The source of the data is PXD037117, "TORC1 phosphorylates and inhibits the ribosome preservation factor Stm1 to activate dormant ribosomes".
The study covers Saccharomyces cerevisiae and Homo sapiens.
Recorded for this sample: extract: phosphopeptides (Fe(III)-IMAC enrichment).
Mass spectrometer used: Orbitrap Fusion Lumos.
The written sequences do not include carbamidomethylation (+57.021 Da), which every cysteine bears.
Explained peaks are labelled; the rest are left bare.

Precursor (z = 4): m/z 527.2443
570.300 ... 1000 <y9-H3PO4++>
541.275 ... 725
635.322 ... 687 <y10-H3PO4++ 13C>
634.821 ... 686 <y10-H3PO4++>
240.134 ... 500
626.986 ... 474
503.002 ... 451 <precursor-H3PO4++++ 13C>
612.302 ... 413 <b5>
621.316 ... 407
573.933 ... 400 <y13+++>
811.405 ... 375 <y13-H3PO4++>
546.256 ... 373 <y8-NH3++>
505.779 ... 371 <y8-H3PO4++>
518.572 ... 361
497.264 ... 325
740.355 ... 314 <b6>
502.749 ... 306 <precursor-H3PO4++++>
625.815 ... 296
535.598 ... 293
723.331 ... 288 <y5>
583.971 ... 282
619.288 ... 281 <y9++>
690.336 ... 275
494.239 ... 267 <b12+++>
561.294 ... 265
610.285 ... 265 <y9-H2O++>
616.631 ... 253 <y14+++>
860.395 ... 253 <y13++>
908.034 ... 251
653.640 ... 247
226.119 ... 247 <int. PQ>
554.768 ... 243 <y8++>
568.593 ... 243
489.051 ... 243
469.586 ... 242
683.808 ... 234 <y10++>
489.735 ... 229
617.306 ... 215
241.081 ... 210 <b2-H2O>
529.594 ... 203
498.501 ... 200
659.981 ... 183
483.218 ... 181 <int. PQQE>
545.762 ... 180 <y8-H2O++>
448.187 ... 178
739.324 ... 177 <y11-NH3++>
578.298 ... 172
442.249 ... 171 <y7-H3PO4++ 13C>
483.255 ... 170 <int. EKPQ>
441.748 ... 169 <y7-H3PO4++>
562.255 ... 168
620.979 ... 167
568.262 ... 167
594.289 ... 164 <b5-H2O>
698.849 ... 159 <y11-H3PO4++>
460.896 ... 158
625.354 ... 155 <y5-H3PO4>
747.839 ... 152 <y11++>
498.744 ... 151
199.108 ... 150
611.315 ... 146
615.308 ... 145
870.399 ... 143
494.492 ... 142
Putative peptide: [+42.0106]-SEKPQQEEQEKPQS[+79.9663]RR
Est. probability: 99%
Theoretical neutral mass: 2104.9539 Da
Precursor error: -2.7 ppm
Backbone bonds with an ion: 8 of 15
Measured neutral mass: 2104.948 Da